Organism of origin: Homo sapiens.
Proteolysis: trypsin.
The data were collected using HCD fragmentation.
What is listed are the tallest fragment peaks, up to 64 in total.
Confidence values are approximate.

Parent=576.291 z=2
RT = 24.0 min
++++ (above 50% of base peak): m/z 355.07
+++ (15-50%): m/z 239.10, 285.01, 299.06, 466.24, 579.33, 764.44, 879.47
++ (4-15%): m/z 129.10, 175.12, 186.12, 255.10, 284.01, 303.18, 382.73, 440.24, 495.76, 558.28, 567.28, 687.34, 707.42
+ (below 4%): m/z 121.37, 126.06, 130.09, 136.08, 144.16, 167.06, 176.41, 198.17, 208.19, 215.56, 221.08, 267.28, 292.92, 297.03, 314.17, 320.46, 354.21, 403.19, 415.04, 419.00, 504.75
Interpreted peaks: Imm-Y at 136.08 | y1 at 175.12 | internal GK at 186.12 | b2-H2O at 255.10 | y2 at 303.18 | y5(2+) at 354.21 | y6(2+) at 382.73 | y7(2+) at 440.24 | y3 at 466.24 | y8-H2O(2+) at 495.76 | y8(2+) at 504.75 | precursor-H2O(2+) at 567.28 | y4 at 579.33 | y5 at 707.42 | y6 at 764.44 | y7 at 879.47
Candidates, best first:
1. (+42.01)-TEDGKIYQR [secure, 99%]
Formula: C49H78N14O18; Share of listed intensity explained: 42%; Cleavages seen: 8 of 8; Protein match: Succinate dehydrogenase [ubiquinone] flavoprotein subunit, mitochondrial (SDHA, P31040); Location: 163-171